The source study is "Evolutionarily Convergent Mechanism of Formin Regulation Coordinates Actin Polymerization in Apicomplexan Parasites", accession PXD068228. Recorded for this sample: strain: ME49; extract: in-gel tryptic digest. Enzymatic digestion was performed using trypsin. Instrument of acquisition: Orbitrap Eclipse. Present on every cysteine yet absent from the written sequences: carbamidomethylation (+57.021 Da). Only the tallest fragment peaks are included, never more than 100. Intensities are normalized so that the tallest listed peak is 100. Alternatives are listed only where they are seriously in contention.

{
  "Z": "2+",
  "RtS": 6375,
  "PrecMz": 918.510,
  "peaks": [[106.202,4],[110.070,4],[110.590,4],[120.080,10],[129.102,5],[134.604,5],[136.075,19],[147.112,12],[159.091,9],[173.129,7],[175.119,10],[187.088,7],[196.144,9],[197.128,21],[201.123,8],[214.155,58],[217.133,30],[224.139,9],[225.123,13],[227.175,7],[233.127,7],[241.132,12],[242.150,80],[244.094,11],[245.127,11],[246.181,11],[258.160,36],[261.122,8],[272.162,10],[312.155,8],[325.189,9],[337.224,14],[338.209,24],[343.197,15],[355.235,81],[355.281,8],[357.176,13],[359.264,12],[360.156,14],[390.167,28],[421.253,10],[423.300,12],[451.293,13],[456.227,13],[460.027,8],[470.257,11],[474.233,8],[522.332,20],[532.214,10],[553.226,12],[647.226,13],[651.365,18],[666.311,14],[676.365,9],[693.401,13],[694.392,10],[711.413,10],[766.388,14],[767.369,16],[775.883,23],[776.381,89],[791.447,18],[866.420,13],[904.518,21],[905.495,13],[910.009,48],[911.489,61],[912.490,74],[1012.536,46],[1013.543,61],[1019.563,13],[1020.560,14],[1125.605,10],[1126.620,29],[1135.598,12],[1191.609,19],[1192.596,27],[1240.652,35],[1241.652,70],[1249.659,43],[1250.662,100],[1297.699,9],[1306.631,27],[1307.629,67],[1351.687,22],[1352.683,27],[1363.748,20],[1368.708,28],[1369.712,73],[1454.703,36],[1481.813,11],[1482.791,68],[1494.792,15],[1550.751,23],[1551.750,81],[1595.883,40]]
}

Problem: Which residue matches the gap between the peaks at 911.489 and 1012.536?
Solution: gap=101.047; residue=threonine (T); residue mass=101.048

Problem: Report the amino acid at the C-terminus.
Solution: Lysine, written K.

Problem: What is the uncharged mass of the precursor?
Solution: It comes to 1835.005 Da, via (m/z − 1.00728) × 2.

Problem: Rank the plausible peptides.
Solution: {"QLLLQDITPYEYLVK": 0.99}

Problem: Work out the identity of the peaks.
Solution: y1-H2O at 129.10; imm. Y at 136.08; y1 at 147.11; a2 at 214.16; b2-H2O at 224.14; b2-NH3 at 225.12; b2 at 242.15; y2 at 246.18; b3-H2O at 337.22; b3-NH3 at 338.21; b3 at 355.24; int. LQD at 357.18; y3 at 359.26; int. PYE at 390.17; b4-NH3 at 451.29; y4 at 522.33; int. PYEY at 553.23; y5 at 651.37; int. PYEYL at 666.31; b6-H2O at 693.40; b6 at 711.41; precursor-NH3^2+ at 910.01; y7 at 911.49; y8 at 1012.54; y9 at 1125.61; y10 at 1240.65; y11-NH3 at 1351.69; y11-NH3 isotope at 1352.68; y11 at 1368.71; y12 at 1481.81

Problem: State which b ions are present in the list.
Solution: b2, b3 and b6.